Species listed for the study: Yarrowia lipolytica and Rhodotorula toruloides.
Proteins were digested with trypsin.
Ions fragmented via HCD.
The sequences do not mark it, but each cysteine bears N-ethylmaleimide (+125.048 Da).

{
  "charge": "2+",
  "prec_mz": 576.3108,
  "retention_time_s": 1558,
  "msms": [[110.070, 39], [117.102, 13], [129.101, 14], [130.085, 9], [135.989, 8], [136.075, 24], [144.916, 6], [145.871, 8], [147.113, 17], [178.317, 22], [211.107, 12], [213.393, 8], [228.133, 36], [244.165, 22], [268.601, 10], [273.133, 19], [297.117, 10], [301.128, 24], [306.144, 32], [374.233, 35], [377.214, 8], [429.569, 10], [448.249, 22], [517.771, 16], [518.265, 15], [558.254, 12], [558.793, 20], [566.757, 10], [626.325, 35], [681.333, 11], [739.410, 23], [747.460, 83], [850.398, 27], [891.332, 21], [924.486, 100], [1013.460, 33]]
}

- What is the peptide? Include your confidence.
  VQGQLSASHPK - 99%

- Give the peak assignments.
  y9 at 924.486 | imm(H) at 110.070 | b2 at 228.133 | y6 at 626.325 | y7 at 739.410 | y2 at 244.165 | y1 at 147.113 | y10-18^2 at 517.771 | y10-17^2 at 518.265 | y1-18 at 129.101 | b2-17 at 211.107 | y1-17 at 130.085

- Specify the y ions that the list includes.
  y1, y2, y6, y7 and y9.

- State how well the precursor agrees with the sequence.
  The calculated m/z comes out at 576.3120, for an error of -2.1 ppm.

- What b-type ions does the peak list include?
  b2.